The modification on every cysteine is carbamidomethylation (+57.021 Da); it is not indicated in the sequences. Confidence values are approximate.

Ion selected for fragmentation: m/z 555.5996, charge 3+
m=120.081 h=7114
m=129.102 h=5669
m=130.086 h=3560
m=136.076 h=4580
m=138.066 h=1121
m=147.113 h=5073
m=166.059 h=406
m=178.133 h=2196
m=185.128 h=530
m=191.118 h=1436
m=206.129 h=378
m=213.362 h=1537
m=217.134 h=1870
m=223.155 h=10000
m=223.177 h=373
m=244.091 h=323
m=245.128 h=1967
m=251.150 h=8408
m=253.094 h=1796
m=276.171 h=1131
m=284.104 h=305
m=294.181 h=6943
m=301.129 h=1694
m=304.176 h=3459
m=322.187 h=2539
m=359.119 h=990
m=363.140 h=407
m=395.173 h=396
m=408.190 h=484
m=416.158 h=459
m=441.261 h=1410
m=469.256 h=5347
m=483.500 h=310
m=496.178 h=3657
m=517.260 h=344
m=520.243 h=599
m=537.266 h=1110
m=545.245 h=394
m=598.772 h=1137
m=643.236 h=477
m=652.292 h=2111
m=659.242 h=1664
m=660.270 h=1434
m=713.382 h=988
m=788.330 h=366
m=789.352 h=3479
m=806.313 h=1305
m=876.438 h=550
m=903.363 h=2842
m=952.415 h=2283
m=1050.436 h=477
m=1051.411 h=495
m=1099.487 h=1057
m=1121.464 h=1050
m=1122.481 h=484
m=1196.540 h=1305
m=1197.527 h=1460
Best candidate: HLAFPFYHDQDFK (secure, 99%)
Modified residues: none; Chemical formula: C81H105N19O20; Calculated mass: 1663.7783 Da; Share of listed intensity explained: 82%; From protein: Galectin (DPMN_087444, A0A9D4KST6); Location: 86-98; Protein's organism: Dreissena polymorpha; Neutral mass: 1663.777 Da
Annotation:
223.16 a2
251.15 b2
120.08 immonium F
294.18 y2
129.10 y1-H2O
469.26 b4
147.11 y1
136.08 immonium Y
496.18 int. HDQD
130.09 y1-NH3
789.35 y6
304.18 b3-H2O
322.19 b3
952.42 y7
652.29 y5
245.13 int. FP
217.13 int. FP-CO
253.09 int. HD
301.13 int. YH
441.26 a4
1196.54 y9
598.77 y9^2+
276.17 y2-H2O
537.27 y4
1099.49 y8
359.12 int. DQD
713.38 b6
520.24 y4-NH3
876.44 b7
185.13 int. LA
408.19 int. PFY
416.16 int. YHD
788.33 int. PFYHDQ
244.09 int. DQ

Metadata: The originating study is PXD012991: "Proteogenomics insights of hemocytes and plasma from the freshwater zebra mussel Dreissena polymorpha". The specimen is from Dreissena polymorpha. The enzyme used for digestion was trypsin. Data acquired on Q Exactive.